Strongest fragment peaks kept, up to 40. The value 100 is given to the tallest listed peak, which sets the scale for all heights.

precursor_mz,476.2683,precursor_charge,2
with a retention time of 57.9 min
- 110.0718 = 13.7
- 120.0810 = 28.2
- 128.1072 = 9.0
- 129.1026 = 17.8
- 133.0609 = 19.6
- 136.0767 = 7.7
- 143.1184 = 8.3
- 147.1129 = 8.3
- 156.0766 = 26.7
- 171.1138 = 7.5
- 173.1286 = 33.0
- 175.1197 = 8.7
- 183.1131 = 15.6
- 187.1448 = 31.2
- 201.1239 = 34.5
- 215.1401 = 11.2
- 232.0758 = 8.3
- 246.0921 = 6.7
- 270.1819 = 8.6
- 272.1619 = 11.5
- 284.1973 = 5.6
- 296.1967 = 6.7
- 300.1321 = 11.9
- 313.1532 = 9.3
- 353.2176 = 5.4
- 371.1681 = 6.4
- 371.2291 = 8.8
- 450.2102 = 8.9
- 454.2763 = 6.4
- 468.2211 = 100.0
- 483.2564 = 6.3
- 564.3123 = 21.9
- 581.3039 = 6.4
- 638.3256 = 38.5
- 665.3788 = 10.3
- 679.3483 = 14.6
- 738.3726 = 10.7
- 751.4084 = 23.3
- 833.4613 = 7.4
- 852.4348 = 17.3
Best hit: VTIGLPAGSH
Chance of being right: 0.99
Calculated monoisotopic mass: 950.5185 Da; Error: +3.7 ppm; Intensity explained: 66%; Protein's organism: Danio rerio; Observed mass: 950.522 Da; Specificity: one end was not made by the enzyme
Fragment annotation: {"468.2211": "y5", "638.3256": "y7", "201.1239": "b2", "173.1286": "a2", "187.1448": "int TI-CO", "156.0766": "y1", "751.4084": "y8", "183.1131": "b2-H2O", "110.0718": "immonium H", "300.1321": "y3", "272.1619": "int TIG", "215.1401": "int TI", "313.1532": "int PAGS", "450.2102": "y5-H2O", "371.2291": "b4", "143.1184": "int IG-CO", "171.1138": "int IG", "296.1967": "b3-H2O", "371.1681": "y4", "581.3039": "y6", "284.1973": "int IGL", "353.2176": "b4-H2O"}

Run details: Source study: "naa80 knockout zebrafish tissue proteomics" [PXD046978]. This sample is of Danio rerio origin. Sample details: material: gut; genotype: wild type. Digestion of the proteins employed trypsin. MS2 spectra: HCD, acquired on Orbitrap Exploris 480.